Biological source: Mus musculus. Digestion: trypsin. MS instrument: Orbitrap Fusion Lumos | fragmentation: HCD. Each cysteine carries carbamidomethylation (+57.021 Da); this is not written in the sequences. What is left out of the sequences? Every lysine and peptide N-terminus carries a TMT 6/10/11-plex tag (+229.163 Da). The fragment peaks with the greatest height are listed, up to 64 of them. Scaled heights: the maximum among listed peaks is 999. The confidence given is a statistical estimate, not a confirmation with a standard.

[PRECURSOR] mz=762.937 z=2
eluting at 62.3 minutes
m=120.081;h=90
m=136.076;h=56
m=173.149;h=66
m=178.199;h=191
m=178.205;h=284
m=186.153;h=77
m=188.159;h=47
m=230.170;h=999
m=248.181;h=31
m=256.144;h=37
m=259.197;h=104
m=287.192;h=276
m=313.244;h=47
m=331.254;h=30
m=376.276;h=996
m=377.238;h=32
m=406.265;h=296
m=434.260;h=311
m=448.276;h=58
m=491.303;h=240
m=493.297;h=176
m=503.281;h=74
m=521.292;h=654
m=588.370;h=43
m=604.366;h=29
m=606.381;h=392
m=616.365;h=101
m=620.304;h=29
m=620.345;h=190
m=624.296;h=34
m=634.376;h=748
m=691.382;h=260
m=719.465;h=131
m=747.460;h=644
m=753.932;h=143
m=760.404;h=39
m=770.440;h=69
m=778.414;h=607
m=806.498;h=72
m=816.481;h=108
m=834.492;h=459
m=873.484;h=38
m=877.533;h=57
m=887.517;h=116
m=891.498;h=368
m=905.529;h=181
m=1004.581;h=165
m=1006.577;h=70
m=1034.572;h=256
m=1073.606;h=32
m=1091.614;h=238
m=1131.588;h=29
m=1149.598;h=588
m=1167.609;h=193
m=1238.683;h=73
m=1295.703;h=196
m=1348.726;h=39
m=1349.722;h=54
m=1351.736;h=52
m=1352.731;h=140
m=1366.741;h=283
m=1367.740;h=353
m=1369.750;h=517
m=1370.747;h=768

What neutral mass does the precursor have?
Subtract 1.00728 from the m/z and multiply the result by 2: 1523.859 Da.

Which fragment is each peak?
376.276 y1+ +K
491.303 y2+ +D
620.345 y3+ +E
691.382 y4+ +A
778.414 y5+ +S
891.498 y6+ +L
1004.581 y7+ +L
1091.614 y8+ +S
1238.683 y9+ +F
287.192 b1+ +G
434.260 b2+ +F
521.292 b3+ +S
634.376 b4+ +L
747.460 b5+ +L
834.492 b6+ +S
905.529 b7+ +A
1034.572 b8+ +E
1149.598 b9+ +D
760.404 y5-H2O+
873.484 y6-H2O+
1073.606 y8-H2O+
503.281 b3-H2O+
616.365 b4-H2O+
816.481 b6-H2O+
887.517 b7-H2O+
1131.588 b9-H2O+
259.197 a1+
406.265 a2+
493.297 a3+
606.381 a4+
719.465 a5+
806.498 a6+
877.533 a7+
1006.577 a8+
753.932 prec-H2O++
120.081 imm F
230.170 cleaved tag

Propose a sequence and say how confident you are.
GFSLLSAEDK
Certainty: very strong, 99%
Close rivals: -

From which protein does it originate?
Poly [ADP-ribose] polymerase 1 (Parp1, P11103), residues 183 to 192.

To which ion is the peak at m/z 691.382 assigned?
m/z 691.382 is identified as y4+, representing the last 4 residues (AEDK), charge 1+.